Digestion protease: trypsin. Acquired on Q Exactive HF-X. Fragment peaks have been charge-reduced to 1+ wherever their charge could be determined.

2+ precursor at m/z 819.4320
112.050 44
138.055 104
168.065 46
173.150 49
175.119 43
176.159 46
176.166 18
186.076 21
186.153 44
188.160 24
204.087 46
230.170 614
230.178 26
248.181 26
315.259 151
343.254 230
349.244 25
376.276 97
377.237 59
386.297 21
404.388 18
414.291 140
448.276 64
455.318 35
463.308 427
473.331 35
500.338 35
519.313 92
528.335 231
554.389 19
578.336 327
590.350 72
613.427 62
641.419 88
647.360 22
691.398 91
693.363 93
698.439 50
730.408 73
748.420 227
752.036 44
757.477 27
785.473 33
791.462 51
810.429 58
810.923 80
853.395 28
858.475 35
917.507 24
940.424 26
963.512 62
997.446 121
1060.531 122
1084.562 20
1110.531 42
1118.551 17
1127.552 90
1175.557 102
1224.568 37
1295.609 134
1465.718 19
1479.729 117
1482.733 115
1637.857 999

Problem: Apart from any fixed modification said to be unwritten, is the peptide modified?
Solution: Yes, record a TMT 6/10/11-plex tag on the N-terminus, carbamidomethylation on C7, deamidation on N8 and a TMT 6/10/11-plex tag on K11.

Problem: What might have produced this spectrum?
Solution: {"[+229.1629]-IANLGSC[+57.0215]N[+0.9840]DSK[+229.1629]": "99%"}

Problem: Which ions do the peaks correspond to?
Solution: {"376.276": "y1", "463.308": "y2", "578.336": "y3", "693.363": "y4", "853.395": "y5", "940.424": "y6", "997.446": "y7", "1110.531": "y8", "1224.568": "y9", "1295.609": "y10", "343.254": "b1", "414.291": "b2", "528.335": "b3", "641.419": "b4", "698.439": "b5", "785.473": "b6", "1060.531": "b8", "1175.557": "b9", "315.259": "a1", "386.297": "a2", "500.338": "a3", "613.427": "a4", "757.477": "a6", "810.429": "parent-H2O^2+", "810.923": "parent-NH3^2+", "1637.857": "parent", "230.170": "whole tag"}

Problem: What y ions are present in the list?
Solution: y1, y2, y3, y4, y5, y6, y7, y8, y9 and y10.